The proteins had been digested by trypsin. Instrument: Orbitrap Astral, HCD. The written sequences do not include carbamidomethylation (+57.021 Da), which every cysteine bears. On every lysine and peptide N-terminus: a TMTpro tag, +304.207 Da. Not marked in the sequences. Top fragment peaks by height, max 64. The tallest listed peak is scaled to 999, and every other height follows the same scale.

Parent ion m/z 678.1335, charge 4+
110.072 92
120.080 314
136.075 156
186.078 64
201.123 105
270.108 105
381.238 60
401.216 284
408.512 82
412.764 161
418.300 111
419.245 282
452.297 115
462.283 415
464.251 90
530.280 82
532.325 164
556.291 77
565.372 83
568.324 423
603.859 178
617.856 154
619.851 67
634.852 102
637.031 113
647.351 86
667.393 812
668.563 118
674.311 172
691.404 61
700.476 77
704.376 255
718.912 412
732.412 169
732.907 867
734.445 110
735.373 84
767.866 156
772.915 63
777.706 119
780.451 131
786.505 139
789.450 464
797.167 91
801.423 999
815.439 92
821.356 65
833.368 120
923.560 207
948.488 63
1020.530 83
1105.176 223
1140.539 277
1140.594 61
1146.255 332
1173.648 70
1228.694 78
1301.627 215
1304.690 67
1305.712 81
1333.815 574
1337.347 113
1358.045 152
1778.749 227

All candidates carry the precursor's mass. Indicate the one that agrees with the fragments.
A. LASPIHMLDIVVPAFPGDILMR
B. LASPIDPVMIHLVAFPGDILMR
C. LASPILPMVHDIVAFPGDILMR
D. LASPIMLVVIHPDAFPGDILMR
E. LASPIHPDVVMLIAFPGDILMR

Candidate E. Matches (b and y ions) = 11 for A, 10 for B, 9 for C, 9 for D and 16 for E.

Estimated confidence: high, 99%
Interpreted peaks: y7 at 801.423; b11++ at 732.907; b10++ at 667.393; b12++ at 789.450; b8++ at 568.324; b6++ at 462.283; imm. F at 120.080; y7++ at 401.216; y3 at 419.245; y6 at 704.376; b6 at 923.560; y4 at 532.325; b9++ at 617.856; b5 at 786.505; b12-H2O++ at 780.451; b1 at 418.300; internal-PGD at 270.108; imm. H at 110.072; y5 at 647.351; y8 at 948.488